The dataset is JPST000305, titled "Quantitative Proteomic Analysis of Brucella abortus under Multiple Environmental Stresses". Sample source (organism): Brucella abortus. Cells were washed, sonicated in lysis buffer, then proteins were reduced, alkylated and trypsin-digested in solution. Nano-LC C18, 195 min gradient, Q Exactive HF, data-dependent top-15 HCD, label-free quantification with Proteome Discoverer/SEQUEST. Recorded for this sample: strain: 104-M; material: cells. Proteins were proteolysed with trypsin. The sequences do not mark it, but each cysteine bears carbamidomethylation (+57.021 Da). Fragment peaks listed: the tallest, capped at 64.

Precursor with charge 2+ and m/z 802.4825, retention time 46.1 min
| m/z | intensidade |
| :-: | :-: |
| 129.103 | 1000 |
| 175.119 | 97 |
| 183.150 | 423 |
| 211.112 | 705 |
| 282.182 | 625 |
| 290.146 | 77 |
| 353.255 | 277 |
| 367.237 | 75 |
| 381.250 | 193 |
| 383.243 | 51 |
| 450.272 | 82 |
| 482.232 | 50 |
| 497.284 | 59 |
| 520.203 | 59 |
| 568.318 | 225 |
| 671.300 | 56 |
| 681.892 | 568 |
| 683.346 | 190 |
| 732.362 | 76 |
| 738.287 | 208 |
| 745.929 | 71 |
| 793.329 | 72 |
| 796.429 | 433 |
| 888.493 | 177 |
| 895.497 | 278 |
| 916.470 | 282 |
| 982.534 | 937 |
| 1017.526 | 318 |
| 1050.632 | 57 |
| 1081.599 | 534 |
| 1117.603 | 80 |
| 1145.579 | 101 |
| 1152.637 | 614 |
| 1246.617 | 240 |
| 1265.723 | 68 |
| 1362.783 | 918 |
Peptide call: LKPLAVSVLDAGGHVK
Conf.: firm
Modified residues: none
Theoretical neutral mass: 1602.9457 Da
Explained intensity: 66%
Source protein: GlcG protein (BruAb1_1757, Q57BA9)
Taxon: Brucella abortus
Observed mass: 1602.950 Da
Residues the ladder does not order: H14-K16
Fragment annotation: y1-H2O at 129.103; internal PLA at 282.182; internal PLAV at 381.250; y3 at 383.243; y5 at 497.284; y6 at 568.318; y14^2 at 681.892; y7 at 683.346; y15^2 at 745.929; y8 at 796.429; y9 at 895.497; y10 at 982.534; y11 at 1081.599; y12 at 1152.637; y13 at 1265.723; y14 at 1362.783
Probably mixed in: EASATQTIALVDDDR (2+, m/z 802.89): y1 at 175.119; y2 at 290.146; y4 at 520.203; y8 at 916.470; y9 at 1017.526; y10 at 1145.579